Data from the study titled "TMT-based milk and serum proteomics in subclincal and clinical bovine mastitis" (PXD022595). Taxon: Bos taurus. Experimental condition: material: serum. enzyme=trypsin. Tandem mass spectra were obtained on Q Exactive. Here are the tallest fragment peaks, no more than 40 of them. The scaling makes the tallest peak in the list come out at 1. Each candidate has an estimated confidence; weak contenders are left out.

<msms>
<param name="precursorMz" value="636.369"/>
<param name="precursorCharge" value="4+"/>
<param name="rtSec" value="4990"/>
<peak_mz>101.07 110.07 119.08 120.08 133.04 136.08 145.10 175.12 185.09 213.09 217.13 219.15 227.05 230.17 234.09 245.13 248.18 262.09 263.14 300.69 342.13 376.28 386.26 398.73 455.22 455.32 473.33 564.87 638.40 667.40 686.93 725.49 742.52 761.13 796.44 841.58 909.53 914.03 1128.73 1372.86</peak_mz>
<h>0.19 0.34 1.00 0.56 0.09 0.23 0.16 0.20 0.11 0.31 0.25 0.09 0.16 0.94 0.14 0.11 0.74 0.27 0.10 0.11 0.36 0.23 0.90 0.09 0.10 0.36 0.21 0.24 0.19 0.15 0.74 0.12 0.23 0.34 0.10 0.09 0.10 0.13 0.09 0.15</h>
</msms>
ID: TC[Carbamidomethyl]PK[TMT6plex]PDELPFSTVVPLK[TMT6plex]R
Assignment confidence: highly likely, 90%
Mods: carbamidomethylation on C2, a TMT 6/10/11-plex tag on K4 and a TMT 6/10/11-plex tag on K17 | Chemical formula: C110[13C]8H194N26[15N]2O31S | Source protein: Beta-2-glycoprotein 1 (APOH, P17690) | Location: 22-39 | Observed mass: 2541.447 Da | Order taken from the database: T1-C2, P3-K4, P5-L8, S11-V13, P15-K17
Identified fragments:
imm. F: 120.08
imm. C(cam): 133.04
y1: 175.12
intact tag: 230.17
a2: 234.09
b2: 262.09
internal PDE: 342.13
internal PDEL: 455.22
y8++: 564.87
y9++: 638.40
internal PK[TMT6plex]PD: 667.40
y10++: 686.93
y4-NH3: 725.49
y4: 742.52
y16+++: 761.13
internal PK[TMT6plex]PDE: 796.44
y5: 841.58
internal PK[TMT6plex]PDEL: 909.53
y14++: 914.03
y8: 1128.73
y10: 1372.86